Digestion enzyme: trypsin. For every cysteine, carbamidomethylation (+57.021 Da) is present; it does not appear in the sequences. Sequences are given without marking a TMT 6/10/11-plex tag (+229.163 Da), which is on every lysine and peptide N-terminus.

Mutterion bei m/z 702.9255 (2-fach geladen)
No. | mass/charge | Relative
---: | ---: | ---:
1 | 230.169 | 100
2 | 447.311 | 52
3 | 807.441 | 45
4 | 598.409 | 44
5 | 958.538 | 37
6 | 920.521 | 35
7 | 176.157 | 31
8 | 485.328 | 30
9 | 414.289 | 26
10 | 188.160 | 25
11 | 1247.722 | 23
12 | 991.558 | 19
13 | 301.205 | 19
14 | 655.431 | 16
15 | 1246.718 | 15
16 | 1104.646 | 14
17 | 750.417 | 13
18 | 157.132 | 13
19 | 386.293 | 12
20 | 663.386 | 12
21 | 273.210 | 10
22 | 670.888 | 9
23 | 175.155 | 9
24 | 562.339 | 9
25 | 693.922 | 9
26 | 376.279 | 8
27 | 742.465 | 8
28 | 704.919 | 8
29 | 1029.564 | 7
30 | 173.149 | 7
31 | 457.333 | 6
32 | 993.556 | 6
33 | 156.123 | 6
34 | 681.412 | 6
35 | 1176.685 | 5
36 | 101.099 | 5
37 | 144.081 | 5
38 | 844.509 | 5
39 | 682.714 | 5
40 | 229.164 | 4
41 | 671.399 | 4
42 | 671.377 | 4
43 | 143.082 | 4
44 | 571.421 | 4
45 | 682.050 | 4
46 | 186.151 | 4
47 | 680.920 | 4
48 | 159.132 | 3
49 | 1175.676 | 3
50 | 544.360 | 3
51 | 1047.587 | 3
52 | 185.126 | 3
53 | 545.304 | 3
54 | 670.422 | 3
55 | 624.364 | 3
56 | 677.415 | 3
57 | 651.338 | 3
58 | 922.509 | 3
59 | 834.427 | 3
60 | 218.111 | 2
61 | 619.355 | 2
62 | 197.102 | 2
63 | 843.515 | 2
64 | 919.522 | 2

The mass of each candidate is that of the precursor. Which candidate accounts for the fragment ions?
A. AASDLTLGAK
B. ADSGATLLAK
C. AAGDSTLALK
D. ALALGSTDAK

ALALGSTDAK, listed as D.

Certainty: 0.99
Fragment ions: 157.132 is int(LA-CO); 185.126 is int(LA); 230.169 is intact tag; 273.210 is a1; 301.205 is b1; 376.279 is y1; 386.293 is a2; 414.289 is b2; 447.311 is y2; 457.333 is a3; 485.328 is b3; 545.304 is y3-NH3; 562.339 is y3; 598.409 is b4; 655.431 is b5; 663.386 is y4; 693.922 is prec-H2O^2+; 742.465 is b6; 750.417 is y5; 807.441 is y6; 843.515 is b7; 920.521 is y7; 958.538 is b8; 991.558 is y8; 1029.564 is b9; 1104.646 is y9